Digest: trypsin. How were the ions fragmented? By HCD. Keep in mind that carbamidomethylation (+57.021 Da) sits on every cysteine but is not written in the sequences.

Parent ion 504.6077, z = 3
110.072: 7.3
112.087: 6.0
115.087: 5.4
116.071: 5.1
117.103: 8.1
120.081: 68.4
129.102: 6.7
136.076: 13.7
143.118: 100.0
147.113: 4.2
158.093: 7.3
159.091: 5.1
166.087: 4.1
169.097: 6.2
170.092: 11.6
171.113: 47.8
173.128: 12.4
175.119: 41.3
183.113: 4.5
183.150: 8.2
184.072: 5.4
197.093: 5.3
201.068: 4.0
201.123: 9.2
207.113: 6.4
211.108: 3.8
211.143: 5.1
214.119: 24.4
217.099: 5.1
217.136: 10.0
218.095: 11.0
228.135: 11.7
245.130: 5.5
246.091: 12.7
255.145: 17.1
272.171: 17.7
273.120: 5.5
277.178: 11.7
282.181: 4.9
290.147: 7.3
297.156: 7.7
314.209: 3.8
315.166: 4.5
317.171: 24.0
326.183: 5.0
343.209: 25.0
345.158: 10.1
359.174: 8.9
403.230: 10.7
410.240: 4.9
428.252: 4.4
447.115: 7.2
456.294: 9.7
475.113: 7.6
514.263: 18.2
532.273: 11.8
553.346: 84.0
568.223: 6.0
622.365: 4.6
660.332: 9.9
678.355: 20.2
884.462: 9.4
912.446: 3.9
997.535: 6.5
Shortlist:
  AVVNMISFN(-17.03)PIAPR: 65%
  AVVN(-17.03)MISFNPIAPR: 5%
  another sequence or form: 30%
The peaks do not settle the modification site.
Measured neutral mass: 1510.801 Da
Assigned peaks for the leading candidate:
immonium R-NH3 112.087
immonium F 120.081
a2+ 143.118
y1-NH3+ 158.093
int AP 169.097
b2+ 171.113
int IS-CO 173.128
y1+ 175.119
int IS-H2O 183.113
int PI-CO 183.150
int IS 201.123
int PI 211.143
int VN 214.119
int MI-CO 217.136
int NM-CO 218.095
int MI 245.130
int NM 246.091
y2-NH3+ 255.145
y2+ 272.171
y5++ 277.178
int PIA 282.181
y6-NH3++ 317.171
y3-NH3+ 326.183
y3+ 343.209
int VNM 345.158
int NMI 359.174
y4+ 456.294
y5+ 553.346
y8+ 884.462